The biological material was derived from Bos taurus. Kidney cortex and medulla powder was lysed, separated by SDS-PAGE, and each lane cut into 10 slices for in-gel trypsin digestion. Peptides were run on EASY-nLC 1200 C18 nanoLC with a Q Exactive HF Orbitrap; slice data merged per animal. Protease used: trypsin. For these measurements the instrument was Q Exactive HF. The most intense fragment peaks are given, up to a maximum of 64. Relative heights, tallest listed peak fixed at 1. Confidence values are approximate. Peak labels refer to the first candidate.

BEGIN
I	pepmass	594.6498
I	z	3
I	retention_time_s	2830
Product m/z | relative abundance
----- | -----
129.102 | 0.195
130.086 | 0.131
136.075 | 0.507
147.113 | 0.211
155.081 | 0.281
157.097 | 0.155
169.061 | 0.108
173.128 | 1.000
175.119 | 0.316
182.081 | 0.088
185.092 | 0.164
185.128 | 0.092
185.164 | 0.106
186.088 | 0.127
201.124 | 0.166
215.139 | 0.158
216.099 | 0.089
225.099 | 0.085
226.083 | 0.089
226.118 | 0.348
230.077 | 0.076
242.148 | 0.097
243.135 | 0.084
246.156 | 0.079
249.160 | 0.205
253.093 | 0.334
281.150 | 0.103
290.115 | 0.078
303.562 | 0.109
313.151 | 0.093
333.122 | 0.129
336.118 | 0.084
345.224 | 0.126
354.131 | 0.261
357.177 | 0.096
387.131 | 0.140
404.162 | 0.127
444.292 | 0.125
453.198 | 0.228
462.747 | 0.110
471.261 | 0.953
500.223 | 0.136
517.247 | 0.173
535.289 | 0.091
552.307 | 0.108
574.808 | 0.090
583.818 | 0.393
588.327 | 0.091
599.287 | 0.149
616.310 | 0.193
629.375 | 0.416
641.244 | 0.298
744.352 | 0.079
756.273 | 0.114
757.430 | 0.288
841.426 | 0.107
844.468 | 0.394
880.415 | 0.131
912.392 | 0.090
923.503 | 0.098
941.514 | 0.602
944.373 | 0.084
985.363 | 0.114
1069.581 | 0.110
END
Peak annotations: 175.119: y1 | 246.156: y2 | 345.224: y3 | 444.292: y4 | 629.375: y6 | 757.430: y7 | 844.468: y8 | 941.514: y9 | 471.261: y9^2+ | 1069.581: y11 | 535.289: y11^2+ | 583.818: y12^2+ | 186.088: b2 | 333.122: b3 | 404.162: b4 | 517.247: b5 | 616.310: b6 | 841.426: b9 | 923.503: y9-H2O | 462.747: y9-NH3^2+ | 574.808: y12-H2O^2+ | 169.061: b2-NH3 | 387.131: b4-NH3 | 500.223: b5-NH3 | 599.287: b6-NH3 | 155.081: internal PG | 157.097: internal PS-CO | 185.092: internal PS | 185.128: internal AL | 216.099: internal SQ | 226.118: internal PGA | 313.151: internal PSQ
First choice: ANM(ox)ALVPGAPSQGQVVAR
Posterior probability: 0.99
Modified residues: oxidation on M3 | Elemental formula: C75H128N24O24S | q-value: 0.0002 | Source protein: Syndecan binding protein (SDCBP, A0AAA9SP21) | Position in protein: 130-147 | Protein's organism: Bos taurus | Observed mass: 1780.928 Da | Residues whose order the peaks leave open: A1-N2, G8-A9, G13-Q14